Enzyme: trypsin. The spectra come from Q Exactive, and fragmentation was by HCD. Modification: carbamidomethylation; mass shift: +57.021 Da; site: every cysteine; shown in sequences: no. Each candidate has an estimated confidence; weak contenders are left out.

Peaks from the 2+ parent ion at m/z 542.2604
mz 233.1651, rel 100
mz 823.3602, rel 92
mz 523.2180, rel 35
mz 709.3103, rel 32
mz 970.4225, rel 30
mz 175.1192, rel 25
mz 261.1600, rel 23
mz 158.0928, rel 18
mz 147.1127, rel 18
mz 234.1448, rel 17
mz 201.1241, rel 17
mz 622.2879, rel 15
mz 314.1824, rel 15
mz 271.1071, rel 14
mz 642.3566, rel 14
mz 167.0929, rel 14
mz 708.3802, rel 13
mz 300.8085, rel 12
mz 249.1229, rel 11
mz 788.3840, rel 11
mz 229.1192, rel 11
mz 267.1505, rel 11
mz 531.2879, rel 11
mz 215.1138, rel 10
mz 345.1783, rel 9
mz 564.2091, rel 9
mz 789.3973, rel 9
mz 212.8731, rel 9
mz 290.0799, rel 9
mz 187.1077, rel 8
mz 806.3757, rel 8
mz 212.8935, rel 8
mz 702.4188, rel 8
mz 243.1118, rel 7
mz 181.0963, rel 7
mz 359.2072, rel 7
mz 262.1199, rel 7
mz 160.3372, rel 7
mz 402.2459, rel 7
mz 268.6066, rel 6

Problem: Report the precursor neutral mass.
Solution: Using (m/z − 1.00728) × 2, the mass is 1082.506 Da.

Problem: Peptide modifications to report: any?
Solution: No modification to report.

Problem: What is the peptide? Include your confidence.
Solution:
1) LFNSVCESK - 0.99

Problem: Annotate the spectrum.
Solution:
| m/z | ion |
|---|---|
| 147.1127 | y1 |
| 187.1077 | internal SV |
| 233.1651 | a2 |
| 234.1448 | y2 |
| 261.1600 | b2 |
| 262.1199 | internal FN |
| 290.0799 | internal CE |
| 345.1783 | y3-H2O |
| 523.2180 | y4 |
| 622.2879 | y5 |
| 823.3602 | y7 |
| 970.4225 | y8 |

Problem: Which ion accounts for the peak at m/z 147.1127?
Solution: The annotation at m/z 147.1127 is y1, which stands for the last residue (K), charge 1+.